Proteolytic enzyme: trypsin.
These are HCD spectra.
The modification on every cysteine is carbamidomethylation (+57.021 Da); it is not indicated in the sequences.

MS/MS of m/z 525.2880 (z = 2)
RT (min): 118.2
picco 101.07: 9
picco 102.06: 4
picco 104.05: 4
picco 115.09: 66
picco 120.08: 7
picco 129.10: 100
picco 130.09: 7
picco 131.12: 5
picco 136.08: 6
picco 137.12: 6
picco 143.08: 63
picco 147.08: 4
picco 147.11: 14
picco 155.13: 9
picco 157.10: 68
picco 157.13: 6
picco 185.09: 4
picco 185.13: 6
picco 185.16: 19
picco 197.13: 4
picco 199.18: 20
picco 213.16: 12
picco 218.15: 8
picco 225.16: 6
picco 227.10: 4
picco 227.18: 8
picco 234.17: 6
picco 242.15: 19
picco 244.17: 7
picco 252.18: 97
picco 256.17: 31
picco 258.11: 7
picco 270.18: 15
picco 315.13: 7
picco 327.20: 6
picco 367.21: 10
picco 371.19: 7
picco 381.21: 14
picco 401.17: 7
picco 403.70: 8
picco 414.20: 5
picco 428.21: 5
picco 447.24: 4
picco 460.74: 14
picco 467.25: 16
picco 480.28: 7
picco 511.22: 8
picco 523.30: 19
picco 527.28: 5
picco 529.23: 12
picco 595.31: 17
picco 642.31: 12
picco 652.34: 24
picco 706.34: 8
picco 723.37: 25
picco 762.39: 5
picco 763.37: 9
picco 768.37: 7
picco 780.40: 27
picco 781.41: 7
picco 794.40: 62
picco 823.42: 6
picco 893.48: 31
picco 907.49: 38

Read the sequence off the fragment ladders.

Precursor m/z 525.2880, charge 2+, neutral mass 1048.561 Da.

Stepping through the y ions from the C-terminus, beginning from water plus a proton (19.018):
y1 147.11: +128.09 = K
y2 218.15: +71.04 = A
y3 381.21: +163.06 = Y
y4 480.28: +99.07 = V
y5 595.31: +115.03 = D
y6 723.37: +128.06 = Q
y7 794.40: +71.03 = A
y8 907.49: +113.09 = L/I
End of the y ladder to MH+: 142.08 = a gap consistent with A + A

With a proton (1.007) as the starting point, the b ladder from the N-terminus reads:
b(n) 143.08: +142.07 = a gap consistent with A + A
b(n) 256.17: +113.09 = L/I
b(n) 327.20: +71.03 = A

Together the steps give (142.07 Da)LAQDVYAK, with each open stretch written as its mass. Mass does not tell L from I, so L stands for either.

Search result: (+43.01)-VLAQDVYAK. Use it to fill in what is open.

(+43.01)-V weighs 142.074, for the gap of 142.07.
Its calculated mass is 1048.555 Da, and the precursor gives 1048.561.

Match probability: 99%
Annotation:
  101.07 imm. Q
  115.09 a1
  129.10 y1-H2O
  130.09 y1-NH3
  136.08 imm. Y
  143.08 b1
  147.11 y1
  218.15 y2
  256.17 b2
  315.13 internal AQD
  327.20 b3
  381.21 y3
  414.20 internal AQDV
  428.21 internal LAQD
  480.28 y4
  595.31 y5
  706.34 y6-NH3
  723.37 y6
  794.40 y7
  907.49 y8